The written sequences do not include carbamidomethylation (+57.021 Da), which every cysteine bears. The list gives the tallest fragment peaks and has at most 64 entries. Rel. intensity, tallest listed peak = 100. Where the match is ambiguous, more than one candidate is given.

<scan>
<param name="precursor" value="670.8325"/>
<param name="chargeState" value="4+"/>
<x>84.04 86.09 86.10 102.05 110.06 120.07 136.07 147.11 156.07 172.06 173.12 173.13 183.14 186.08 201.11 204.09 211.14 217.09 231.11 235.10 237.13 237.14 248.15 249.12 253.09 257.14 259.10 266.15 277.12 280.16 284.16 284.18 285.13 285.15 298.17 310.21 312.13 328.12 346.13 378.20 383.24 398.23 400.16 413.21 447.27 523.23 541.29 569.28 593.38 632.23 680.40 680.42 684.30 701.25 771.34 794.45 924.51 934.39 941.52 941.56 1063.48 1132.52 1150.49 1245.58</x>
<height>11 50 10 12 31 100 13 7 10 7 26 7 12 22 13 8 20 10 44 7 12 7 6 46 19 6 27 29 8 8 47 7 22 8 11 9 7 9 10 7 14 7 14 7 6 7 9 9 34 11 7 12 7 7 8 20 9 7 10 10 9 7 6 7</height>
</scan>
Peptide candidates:
- EFSLGNIFHDSYESIFNSPLVHK | 0.90
Precursor mass error: +1.5 ppm
Matched intensity: 11%
Organism: Bacillus subtilis
Observed mass: 2679.301 Da
Order taken from the database: E1-F2, S3-I15, P19-L20, V21-K23
Fragment ions:
y_3 383.24
y_5 593.38
y_6 680.40
y_7 794.45
y_8 941.52
b_2 277.12
y_8-17 924.51

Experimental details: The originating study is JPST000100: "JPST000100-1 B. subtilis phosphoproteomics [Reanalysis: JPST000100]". The origin of the sample is Bacillus subtilis. Experimental condition: extract: phosphopeptide enrichment. Peptides were generated by digestion with trypsin. Acquisition was done on TripleTOF 5600.